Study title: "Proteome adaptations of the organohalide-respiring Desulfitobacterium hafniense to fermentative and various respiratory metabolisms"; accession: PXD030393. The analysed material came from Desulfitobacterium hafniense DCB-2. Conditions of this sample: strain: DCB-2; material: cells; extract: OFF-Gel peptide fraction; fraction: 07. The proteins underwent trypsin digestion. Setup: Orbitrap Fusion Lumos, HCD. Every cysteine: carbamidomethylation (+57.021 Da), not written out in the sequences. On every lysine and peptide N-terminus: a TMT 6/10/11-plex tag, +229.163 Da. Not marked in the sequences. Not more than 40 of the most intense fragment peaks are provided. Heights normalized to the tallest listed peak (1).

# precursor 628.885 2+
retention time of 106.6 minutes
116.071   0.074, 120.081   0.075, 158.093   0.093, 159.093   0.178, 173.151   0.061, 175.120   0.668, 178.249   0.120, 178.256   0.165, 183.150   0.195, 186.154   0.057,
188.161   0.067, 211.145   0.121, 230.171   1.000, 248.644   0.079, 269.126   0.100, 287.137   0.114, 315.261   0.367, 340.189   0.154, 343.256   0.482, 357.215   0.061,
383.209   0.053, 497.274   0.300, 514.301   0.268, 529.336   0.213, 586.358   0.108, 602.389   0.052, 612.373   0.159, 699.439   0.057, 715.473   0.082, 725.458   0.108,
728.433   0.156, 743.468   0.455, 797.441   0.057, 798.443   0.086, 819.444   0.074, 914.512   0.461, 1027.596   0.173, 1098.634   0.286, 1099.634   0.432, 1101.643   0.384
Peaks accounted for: 158.093 (y1-NH3+), 159.093 (W immonium), 175.120 (y1+), 183.150 (int LP-CO), 211.145 (int LP), 230.171 (intact tag), 287.137 (y2-NH3+), 315.261 (a1+), 340.189 (int PLE), 343.256 (b1+), 497.274 (y4-NH3+), 514.301 (y4+), 529.336 (b2+), 602.389 (a3+), 612.373 (b3-H2O+), 715.473 (a4+), 725.458 (b4-H2O+), 728.433 (y6+), 743.468 (b4+), 914.512 (y7+)
Peptide call: IWTLPLER (highly likely)
Modified residues: only the fixed ones; Theoretical neutral mass: 1255.7491 Da; Bonds covered: 4 of 7; From protein: Transcription activator effector binding (Dhaf_0763, B8FW41); Protein positions: 113-120; Taxon: Desulfitobacterium hafniense; Measured neutral mass: 1255.755 Da